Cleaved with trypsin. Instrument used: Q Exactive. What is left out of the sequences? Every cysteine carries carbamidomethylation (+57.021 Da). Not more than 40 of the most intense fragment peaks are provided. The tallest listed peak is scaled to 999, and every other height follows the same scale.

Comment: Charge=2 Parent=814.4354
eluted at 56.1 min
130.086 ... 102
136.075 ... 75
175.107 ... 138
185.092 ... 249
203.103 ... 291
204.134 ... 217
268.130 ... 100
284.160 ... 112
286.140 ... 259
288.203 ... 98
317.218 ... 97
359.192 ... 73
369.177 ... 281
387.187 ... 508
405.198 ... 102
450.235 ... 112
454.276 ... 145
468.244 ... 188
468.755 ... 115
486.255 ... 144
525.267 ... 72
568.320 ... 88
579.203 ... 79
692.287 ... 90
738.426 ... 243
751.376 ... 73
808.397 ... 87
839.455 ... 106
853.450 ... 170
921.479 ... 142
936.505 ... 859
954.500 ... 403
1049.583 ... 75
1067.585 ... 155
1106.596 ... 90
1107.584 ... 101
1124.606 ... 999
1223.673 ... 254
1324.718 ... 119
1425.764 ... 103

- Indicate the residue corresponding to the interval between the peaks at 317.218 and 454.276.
  A difference of 137.058 is observed; it matches histidine (H), residue mass 137.059.

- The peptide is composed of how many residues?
  Length: 16 residues.

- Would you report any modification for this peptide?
  No, none to report.

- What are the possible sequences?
  TTTTVGLTDGLNHIGK
Confidence: almost certain

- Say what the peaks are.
  * 1124.606 = y11
* 387.187 = b4-H2O
* 954.500 = y9
* 203.103 = b2
* 286.140 = b3-H2O
* 1223.673 = y12
* 185.092 = b2-H2O
* 738.426 = y7
* 204.134 = y2
* 853.450 = y8
* 1067.585 = y10
* 454.276 = y4
* 486.255 = b5-H2O
* 175.107 = a2
* 1324.718 = y13
* 1425.764 = y14
* 405.198 = b4
* 130.086 = y1-NH3
* 1107.584 = y11-NH3
* 317.218 = y3
* 1106.596 = y11-H2O
* 568.320 = y5
* 1049.583 = y10-H2O
* 359.192 = TTVG internal
Probable co-eluting peptide: DYGDQLPPPGLYHR (2+, m/z 814.39): b5 579.203, b6 692.287, y7 839.455, y8 936.505